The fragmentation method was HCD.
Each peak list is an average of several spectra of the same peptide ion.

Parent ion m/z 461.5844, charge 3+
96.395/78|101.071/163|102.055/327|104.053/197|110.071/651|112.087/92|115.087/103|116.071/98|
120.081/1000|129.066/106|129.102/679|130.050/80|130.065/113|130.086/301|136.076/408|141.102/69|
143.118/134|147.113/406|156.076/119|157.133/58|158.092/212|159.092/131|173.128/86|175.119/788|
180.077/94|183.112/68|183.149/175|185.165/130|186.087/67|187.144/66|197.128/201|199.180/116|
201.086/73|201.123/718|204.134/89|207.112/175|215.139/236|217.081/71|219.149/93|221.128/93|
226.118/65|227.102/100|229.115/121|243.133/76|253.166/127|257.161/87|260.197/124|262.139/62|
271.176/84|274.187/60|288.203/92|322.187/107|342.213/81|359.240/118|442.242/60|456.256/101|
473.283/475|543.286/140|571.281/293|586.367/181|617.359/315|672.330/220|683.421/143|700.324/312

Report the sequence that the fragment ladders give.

The neutral mass of the precursor (m/z 461.5844, 3+) is 1381.731 Da.

Reading from the C-terminal end, the y series starts at water plus a proton (19.018):
y1 175.119: +156.101 = R
y2 288.203: +113.084 = L/I
y3 359.240: +71.037 = A
y4 473.283: +114.043 = N
y5 586.367: +113.084 = L/I
y6 683.421: +97.054 = P
Between the last y ion and the whole peptide (MH+): 699.32 = unidentified residues

From the N-terminus, the b series, with one proton (1.007) as its origin:
b? 442.242: +441.235 = unidentified residues
b? 571.281: +129.039 = E
b? 700.324: +129.043 = E

Putting the steps together: [441.235]EEPLNALR. This is not a full sequence. Each L may be isoleucine.

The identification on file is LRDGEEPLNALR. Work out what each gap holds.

The gap of 441.235 is LRDG, calculated 441.234.
The peptide's calculated mass is 1381.731 Da.

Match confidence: 99%
Assigned peaks: immonium E (102.055) | immonium R-NH3 (112.087) | y1-NH3 (158.092) | y1 (175.119) | b2-NH3 (253.166) | y2-NH3 (271.176) | y2 (288.203) | y6(2+) (342.213) | y3 (359.240) | b4 (442.242) | y4-NH3 (456.256) | y4 (473.283) | a5 (543.286) | b5 (571.281) | y5 (586.367) | a6 (672.330) | y6 (683.421) | b6 (700.324)